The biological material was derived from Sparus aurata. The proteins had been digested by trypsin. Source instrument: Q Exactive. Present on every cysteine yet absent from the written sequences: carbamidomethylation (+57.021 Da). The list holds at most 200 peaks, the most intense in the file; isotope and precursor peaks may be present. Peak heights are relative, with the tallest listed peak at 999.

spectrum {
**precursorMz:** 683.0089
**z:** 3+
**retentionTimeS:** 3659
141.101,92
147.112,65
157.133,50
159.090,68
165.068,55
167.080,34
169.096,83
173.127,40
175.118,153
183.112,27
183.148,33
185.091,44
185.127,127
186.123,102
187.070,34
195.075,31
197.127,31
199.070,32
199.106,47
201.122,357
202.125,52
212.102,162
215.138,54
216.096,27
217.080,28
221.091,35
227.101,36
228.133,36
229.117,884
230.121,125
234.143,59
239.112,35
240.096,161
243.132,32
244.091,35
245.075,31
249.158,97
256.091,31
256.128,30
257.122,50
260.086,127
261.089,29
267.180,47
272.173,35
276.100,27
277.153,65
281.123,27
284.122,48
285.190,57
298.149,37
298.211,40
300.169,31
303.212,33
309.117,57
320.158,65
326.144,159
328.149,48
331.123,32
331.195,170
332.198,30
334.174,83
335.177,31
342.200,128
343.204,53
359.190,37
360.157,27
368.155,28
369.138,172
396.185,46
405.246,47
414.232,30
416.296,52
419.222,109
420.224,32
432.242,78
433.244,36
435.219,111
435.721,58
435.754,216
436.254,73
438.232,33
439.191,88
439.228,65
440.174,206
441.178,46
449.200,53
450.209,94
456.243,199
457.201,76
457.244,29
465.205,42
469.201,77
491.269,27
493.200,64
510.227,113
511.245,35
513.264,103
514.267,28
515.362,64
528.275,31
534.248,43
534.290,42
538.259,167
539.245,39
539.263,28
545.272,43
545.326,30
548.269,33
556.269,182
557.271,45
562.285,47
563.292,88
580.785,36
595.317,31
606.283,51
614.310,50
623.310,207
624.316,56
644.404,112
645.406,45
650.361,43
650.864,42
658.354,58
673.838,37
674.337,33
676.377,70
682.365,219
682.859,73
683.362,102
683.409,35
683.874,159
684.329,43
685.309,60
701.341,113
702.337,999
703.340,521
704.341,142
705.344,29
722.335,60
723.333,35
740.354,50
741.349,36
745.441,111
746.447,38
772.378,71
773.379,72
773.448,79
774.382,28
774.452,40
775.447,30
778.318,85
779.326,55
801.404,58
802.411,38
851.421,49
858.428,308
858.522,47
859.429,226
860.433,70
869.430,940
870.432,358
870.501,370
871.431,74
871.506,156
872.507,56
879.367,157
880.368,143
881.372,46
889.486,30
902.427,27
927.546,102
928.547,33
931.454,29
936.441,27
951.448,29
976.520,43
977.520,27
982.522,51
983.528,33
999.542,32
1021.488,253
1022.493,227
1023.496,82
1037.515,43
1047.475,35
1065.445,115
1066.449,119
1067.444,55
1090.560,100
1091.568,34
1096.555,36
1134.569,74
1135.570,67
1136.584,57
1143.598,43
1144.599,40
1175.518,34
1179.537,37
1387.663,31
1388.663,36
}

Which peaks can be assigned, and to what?
147.112,y1 +K
359.190,y3 +PD
456.243,y4 +P
513.264,y5 +G
614.310,y6 +T
701.341,y7 +S
772.378,y8 +A
869.430,y9 +P
435.219,y9++
982.522,y10 +L
1096.555,y11 +N
257.122,b2 +QQ
457.201,b4 +EA
556.269,b5 +V
740.354,b7 +PS
951.448,b9 +PN
438.232,y4-H2O
851.421,y9-H2O
239.112,b2-H2O
240.096,b2-NH3
368.155,b3-H2O
369.138,b3-NH3
439.191,b4-H2O
440.174,b4-NH3
538.259,b5-H2O
539.245,b5-NH3
722.335,b7-H2O
1047.475,b10-H2O
528.275,a5
256.128,int PAS
326.144,int PNN
396.185,int PSPN
439.228,int PNNL
510.227,int PSPNN
511.245,int PASTGP
623.310,int PSPNNL
435.721,y9++ 13C
441.178,b4-NH3 13C
457.244,y4 13C
514.267,y5 13C
539.263,b5-H2O 13C
557.271,b5 13C
624.316,int PSPNNL 13C
723.333,b7-H2O 13C
870.432,y9 13C
871.431,y9 13C2
983.528,y10 13C

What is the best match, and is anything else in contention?
QQEAVPSPNNLPASTGPPDK
Reliability: secure, 99%